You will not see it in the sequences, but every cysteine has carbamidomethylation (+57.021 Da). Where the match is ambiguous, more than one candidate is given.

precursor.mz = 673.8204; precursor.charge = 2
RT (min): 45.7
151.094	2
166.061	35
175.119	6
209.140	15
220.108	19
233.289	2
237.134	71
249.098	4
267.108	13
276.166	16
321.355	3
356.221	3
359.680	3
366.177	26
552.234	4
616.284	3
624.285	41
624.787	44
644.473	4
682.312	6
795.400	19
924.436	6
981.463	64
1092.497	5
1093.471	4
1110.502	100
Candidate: VHEGELYNETR - secure
Explained intensity: 85% | Cleavages seen: 8 of 10 | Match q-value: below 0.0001 | Protein match: Outer membrane protein assembly factor BamA (B9G79_11370, A0A1Z3N9I4) | Position in protein: 397-407 | Organism: Bdellovibrio bacteriovorus | Observed mass: 1345.626 Da
Annotated peaks: 175.119 y1; 209.140 a2; 237.134 b2; 249.098 int. HE-18; 267.108 int. HE; 276.166 y2; 366.177 b3; 552.234 b5; 624.285 y10^2+; 624.787 y10^2+ 13C; 682.312 y5; 795.400 y6; 924.436 y7; 981.463 y8; 1092.497 y9-18; 1093.471 y9-17; 1110.502 y9

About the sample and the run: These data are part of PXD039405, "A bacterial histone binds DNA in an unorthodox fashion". Sample details: organism: Bdellovibrio bacteriovorus; material: cells; extract: whole cell extract; method: Q Exactive, HCD, 120 min gradient. The enzyme used for digestion was trypsin. The spectra were recorded with HCD fragmentation.